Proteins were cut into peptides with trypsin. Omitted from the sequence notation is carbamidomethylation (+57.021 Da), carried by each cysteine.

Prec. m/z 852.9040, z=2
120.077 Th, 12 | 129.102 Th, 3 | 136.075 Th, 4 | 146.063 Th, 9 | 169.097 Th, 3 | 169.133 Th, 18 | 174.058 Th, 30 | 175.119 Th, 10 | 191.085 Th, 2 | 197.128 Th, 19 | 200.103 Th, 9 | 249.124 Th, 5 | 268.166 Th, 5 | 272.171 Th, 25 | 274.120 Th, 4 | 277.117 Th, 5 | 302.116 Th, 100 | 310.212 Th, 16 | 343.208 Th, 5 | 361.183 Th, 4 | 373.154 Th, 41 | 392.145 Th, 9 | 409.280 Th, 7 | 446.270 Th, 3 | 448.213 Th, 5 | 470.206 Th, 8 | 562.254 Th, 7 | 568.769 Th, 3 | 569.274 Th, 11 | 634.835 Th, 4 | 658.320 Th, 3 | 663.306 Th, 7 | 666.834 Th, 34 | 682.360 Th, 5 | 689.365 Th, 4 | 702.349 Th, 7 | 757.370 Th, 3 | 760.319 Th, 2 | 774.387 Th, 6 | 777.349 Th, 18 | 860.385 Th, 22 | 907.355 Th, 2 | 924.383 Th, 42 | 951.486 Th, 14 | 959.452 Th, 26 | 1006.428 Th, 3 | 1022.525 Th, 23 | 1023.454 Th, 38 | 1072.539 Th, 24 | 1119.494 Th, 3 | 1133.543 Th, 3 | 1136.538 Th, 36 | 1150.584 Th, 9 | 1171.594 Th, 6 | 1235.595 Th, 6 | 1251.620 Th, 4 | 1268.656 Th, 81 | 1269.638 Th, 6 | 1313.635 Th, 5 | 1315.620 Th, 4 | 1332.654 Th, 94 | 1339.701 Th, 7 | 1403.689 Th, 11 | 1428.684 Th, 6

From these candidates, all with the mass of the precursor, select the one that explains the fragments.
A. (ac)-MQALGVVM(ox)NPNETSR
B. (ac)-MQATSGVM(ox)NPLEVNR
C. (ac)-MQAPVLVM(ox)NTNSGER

C
Matched b and y ions by option: 8 for A, 8 for B and 21 for C.

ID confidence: 99%
Assignments: 146.063: a1, 169.097: int(AP), 169.133: int(PV-CO), 174.058: b1, 175.119: y1, 197.128: int(PV), 200.103: int(QA), 268.166: int(APV), 274.120: a2, 302.116: b2, 310.212: int(PVL), 361.183: y3, 373.154: b3, 409.280: int(PVLV), 448.213: y4, 470.206: b4, 562.254: y5, 568.769: y10²⁺, 569.274: b5, 634.835: y12-CH4SO²⁺, 658.320: y12-NH3²⁺, 663.306: y6, 666.834: y12²⁺, 682.360: b6, 702.349: y13²⁺, 757.370: y14-H2O²⁺, 760.319: y7-NH3, 777.349: y7, 860.385: y8-CH4SO, 907.355: y8-NH3, 924.383: y8, 959.452: y9-CH4SO, 1006.428: y9-NH3, 1023.454: y9, 1072.539: y10-CH4SO, 1136.538: y10, 1235.595: y11, 1268.656: y12-CH4SO, 1315.620: y12-NH3, 1332.654: y12, 1339.701: y13-CH4SO, 1403.689: y13
Likely also present: FEDYQAVYNEIASR (2+, m/z 852.90): 277.117: b2, 392.145: b3, 446.270: y4, 951.486: y8, 1022.525: y9, 1150.584: y10